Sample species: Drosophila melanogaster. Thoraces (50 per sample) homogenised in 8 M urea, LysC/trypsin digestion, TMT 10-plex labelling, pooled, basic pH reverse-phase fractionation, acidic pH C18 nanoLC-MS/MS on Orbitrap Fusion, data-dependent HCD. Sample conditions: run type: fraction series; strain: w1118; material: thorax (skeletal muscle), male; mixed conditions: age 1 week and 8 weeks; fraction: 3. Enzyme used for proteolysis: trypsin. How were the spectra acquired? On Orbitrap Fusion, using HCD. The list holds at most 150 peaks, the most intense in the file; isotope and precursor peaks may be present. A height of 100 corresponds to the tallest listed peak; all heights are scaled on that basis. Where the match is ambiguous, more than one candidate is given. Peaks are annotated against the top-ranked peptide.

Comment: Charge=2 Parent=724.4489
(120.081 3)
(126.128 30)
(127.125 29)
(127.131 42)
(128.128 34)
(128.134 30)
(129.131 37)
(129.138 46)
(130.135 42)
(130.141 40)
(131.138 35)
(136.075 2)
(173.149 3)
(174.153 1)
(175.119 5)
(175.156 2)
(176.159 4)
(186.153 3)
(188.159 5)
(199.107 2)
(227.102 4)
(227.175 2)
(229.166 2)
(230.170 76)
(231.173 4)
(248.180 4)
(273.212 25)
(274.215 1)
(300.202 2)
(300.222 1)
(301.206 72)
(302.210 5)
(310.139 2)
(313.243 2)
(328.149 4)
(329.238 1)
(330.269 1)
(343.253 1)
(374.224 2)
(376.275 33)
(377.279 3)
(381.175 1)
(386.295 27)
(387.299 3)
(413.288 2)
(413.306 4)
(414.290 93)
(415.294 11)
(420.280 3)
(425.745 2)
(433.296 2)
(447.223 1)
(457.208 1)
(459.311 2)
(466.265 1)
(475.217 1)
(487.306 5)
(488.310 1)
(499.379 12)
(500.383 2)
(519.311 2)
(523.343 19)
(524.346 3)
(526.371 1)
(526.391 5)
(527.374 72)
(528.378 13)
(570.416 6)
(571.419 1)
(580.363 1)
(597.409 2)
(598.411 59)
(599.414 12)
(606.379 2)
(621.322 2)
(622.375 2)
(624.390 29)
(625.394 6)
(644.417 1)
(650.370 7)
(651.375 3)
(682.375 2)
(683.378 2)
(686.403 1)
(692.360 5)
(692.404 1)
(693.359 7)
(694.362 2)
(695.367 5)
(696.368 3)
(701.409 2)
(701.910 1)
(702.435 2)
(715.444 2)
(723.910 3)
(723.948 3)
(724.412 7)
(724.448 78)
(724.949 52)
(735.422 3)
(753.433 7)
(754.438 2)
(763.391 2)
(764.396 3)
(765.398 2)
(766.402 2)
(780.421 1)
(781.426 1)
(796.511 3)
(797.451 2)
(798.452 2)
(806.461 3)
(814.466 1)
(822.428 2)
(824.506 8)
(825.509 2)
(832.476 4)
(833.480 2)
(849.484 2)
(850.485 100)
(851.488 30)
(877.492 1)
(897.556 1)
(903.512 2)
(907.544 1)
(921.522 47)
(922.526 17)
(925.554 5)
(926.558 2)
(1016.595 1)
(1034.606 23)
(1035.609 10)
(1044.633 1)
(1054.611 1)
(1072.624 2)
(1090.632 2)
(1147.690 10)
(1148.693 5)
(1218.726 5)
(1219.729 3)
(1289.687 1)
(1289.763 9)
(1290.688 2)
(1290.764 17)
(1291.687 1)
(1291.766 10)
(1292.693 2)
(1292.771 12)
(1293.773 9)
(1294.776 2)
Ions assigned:
376.275 → y1
523.343 → y2
624.390 → y3
753.433 → y4
850.485 → y5
425.745 → y5^2
921.522 → y6
1034.606 → y7
1147.690 → y8
301.206 → b1
414.290 → b2
527.374 → b3
598.411 → b4
824.506 → b6
925.554 → b7
1072.624 → b8
606.379 → y3-H2O
735.422 → y4-H2O
832.476 → y5-H2O
903.512 → y6-H2O
1016.595 → y7-H2O
907.544 → b7-H2O
1054.611 → b8-H2O
273.212 → a1
386.295 → a2
499.379 → a3
570.416 → a4
796.511 → a6
897.556 → a7
1044.633 → a8
715.444 → precursor-H2O^2
724.448 → precursor^2
199.107 → internal PE-CO
227.102 → internal PE
227.175 → internal II
310.139 → internal PET-H2O
328.149 → internal PET
475.217 → internal PETF
120.081 → immonium F
230.170 → tag ion
126.128 → reporter
127.125 → reporter
127.131 → reporter
128.128 → reporter
128.134 → reporter
129.131 → reporter
129.138 → reporter
130.135 → reporter
130.141 → reporter
131.138 → reporter
231.173 → tag ion iso1
274.215 → a1 iso1
302.210 → b1 iso1
377.279 → y1 iso1
387.299 → a2 iso1
415.294 → b2 iso1
500.383 → a3 iso1
524.346 → y2 iso1
528.378 → b3 iso1
571.419 → a4 iso1
599.414 → b4 iso1
625.394 → y3 iso1
724.949 → precursor^2 iso1
754.438 → y4 iso1
825.509 → b6 iso1
833.480 → y5-H2O iso1
851.488 → y5 iso1
922.526 → y6 iso1
926.558 → b7 iso1
1035.609 → y7 iso1
1148.693 → y8 iso1
Call: [+229.1629]-AIIAPETFK[+229.1629]
Confidence: 0.99
Modified residues: a TMT 6/10/11-plex tag on the N-terminus and a TMT 6/10/11-plex tag on K9 | Molecular formula: C63[13C]8H116N12[15N]2O17 | Intensity explained: 85% | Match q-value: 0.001 | Taxon: Drosophila melanogaster | Precursor neutral mass: 1446.883 Da | Residues the ladder does not order: none